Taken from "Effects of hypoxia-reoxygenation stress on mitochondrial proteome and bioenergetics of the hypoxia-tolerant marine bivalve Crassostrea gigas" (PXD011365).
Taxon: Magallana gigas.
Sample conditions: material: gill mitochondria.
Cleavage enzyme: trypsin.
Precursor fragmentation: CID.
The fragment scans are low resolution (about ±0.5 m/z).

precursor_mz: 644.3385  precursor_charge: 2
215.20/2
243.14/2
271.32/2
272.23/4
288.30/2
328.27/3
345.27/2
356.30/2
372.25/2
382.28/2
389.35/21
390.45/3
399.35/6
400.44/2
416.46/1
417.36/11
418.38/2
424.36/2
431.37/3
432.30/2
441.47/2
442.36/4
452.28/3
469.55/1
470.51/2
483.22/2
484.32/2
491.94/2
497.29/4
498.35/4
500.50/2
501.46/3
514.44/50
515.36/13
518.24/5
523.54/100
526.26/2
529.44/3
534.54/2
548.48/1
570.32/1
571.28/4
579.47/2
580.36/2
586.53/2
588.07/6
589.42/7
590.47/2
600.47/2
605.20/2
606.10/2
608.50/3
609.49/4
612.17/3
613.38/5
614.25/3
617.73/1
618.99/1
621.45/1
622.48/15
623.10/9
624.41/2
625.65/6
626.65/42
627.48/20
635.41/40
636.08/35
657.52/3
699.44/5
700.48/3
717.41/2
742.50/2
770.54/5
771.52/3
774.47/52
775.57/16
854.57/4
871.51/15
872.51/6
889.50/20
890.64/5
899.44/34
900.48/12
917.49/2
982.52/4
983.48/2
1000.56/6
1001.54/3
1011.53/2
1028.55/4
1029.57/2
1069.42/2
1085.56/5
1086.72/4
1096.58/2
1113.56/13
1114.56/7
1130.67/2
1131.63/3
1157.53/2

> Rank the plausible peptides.
IERDGQAETLR
Confidence in the match: 99%

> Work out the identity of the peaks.
b2 243.14 | y2-NH3 271.32 | y3 389.35 | y3 isotope 390.45 | b3 399.35 | b3 isotope 400.44 | b4-NH3 497.29 | b4 514.44 | b4 isotope 515.36 | y4 518.24 | y9^2+ 523.54 | b5 571.28 | y5 589.42 | y5 isotope 590.47 | precursor-H2O^2+ 635.41 | a7 742.50 | b7 770.54 | b7 isotope 771.52 | y7 774.47 | y7 isotope 775.57 | y8-H2O or a8 871.51 | y8 889.50 | y8 isotope 890.64 | b8 899.44 | b8 isotope 900.48 | b9-H2O 982.52 | b9 1000.56 | b9 isotope 1001.54 | y9-NH3 1028.55 | y9-NH3 isotope 1029.57 | b10 1113.56 | b10 isotope 1114.56

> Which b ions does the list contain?
b2, b3, b4, b5, b7, b8, b9 and b10.